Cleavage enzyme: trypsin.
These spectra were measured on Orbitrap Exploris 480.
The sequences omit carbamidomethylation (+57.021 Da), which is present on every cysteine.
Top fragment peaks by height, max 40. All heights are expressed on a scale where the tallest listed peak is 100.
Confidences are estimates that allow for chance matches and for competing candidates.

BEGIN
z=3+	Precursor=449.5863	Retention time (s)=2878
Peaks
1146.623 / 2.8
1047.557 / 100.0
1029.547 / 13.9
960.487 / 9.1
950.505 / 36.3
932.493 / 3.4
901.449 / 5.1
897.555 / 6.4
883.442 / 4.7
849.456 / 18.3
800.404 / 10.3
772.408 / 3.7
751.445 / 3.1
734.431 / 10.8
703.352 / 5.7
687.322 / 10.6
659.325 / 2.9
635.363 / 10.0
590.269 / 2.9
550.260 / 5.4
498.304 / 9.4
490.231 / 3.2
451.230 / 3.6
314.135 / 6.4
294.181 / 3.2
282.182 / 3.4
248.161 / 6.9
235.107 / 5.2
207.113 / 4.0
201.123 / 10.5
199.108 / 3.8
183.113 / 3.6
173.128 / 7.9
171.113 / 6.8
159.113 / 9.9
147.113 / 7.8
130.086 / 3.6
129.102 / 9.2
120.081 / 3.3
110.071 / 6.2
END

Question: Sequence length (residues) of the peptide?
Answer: Residue count: 12.

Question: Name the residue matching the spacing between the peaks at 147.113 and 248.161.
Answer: Measured gap 101.048 versus residue mass 101.048: a match to threonine (T).

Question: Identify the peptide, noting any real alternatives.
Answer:
* LSVPTDVHHLTK (secure)

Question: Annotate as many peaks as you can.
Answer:
ion	m/z
y9	1047.557
y8	950.505
y9-H2O	1029.547
y6	734.431
int. PTDVHH	687.322
b2	201.123
y5	635.363
y4	498.304
y1-H2O	129.102
a2	173.128
y1	147.113
y2	248.161
int. PT-CO	171.113
int. PTD	314.135
imm(H)	110.071
int. PTDVH	550.260
int. PT	199.108
y1-NH3	130.086
b2-H2O	183.113
b3-H2O	282.182
y8-H2O	932.493
y10	1146.623

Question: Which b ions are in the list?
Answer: b2.

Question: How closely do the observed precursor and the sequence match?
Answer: Calculated m/z: 449.5857; error: +1.2 ppm.

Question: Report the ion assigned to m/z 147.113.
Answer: The signal at m/z 147.113 is annotated y1: the last residue (K), charge 1+.